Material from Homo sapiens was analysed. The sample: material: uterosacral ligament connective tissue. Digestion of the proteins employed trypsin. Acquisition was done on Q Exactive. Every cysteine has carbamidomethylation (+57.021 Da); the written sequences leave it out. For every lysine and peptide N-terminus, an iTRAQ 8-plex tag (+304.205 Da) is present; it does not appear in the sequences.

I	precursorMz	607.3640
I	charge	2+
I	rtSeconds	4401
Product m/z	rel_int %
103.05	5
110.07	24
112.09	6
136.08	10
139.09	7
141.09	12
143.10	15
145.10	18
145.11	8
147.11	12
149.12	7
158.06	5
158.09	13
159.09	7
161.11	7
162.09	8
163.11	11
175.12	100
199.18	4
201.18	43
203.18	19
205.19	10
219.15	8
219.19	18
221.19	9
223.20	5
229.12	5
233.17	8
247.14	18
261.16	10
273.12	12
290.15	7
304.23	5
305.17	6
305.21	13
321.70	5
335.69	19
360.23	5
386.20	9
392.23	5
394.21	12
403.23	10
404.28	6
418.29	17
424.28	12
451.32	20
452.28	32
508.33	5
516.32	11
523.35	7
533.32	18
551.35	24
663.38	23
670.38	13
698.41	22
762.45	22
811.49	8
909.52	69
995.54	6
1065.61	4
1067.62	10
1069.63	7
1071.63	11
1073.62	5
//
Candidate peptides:
1. FVFLLDR | almost certain, 99%
PTMs: only the fixed ones; Precursor error: -3.2 ppm; Explained intensity: 38%; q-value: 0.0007; Protein match: Protein flightless-1 homolog (FLII, Q13045); Observed mass: 1212.713 Da
What each peak is:
imm(R-NH3): 112.09
y1-NH3: 158.09
y1: 175.12
y2-NH3: 273.12
y2: 290.15
whole tag: 305.21
internal VFL: 360.23
y3-NH3: 386.20
y3: 403.23
a1: 424.28
b1: 452.28
y4: 516.32
a2: 523.35
b2: 551.35
y5: 663.38
b3: 698.41
y6: 762.45
b4: 811.49